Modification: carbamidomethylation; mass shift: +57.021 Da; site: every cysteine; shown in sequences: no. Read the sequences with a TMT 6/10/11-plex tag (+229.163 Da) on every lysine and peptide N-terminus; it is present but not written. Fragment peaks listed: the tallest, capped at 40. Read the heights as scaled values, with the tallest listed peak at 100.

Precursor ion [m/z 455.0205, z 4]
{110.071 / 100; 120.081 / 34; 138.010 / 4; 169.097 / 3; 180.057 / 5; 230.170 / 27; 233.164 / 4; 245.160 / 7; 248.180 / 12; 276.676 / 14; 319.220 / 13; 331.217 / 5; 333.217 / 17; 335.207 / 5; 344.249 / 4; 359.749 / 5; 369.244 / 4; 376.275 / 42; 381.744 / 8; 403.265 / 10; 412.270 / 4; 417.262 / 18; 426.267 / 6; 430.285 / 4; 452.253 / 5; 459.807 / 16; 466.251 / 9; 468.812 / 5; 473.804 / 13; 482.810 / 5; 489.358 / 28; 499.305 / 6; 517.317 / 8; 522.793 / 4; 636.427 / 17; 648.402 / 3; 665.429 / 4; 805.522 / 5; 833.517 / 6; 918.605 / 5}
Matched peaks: {"y1": 376.28, "y2": 489.36, "y3": 636.43, "b6^2": 466.25, "b7^2": 522.79, "b3-H3PO4^2": 276.68, "b4-H3PO4": 665.43, "b4-H3PO4^2": 333.22, "b5-H3PO4^2": 381.74, "b6-H3PO4": 833.52, "b6-H3PO4^2": 417.26, "b7-H3PO4^2": 473.80, "internal PA": 169.10, "imm H": 110.07, "imm F": 120.08, "whole tag": 230.17}
Interpretation: RPS(+79.97)LPALHFIK
Conf.: 0.99
Alternative assignments: none
Chemical formula: C77[13C]8H140N19[15N]2O20P | Theoretical neutral mass: 1816.0530 Da | Error: -0.1 ppm | Explained intensity: 70% | Backbone bonds with an ion: 5 of 10 | Taxon: Homo sapiens | Neutral mass: 1816.053 Da

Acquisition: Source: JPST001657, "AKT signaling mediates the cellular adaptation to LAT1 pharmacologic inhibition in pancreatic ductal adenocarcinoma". Organism(s): Homo sapiens. The enzyme used for digestion was trypsin. Tandem mass spectra were obtained on Q Exactive.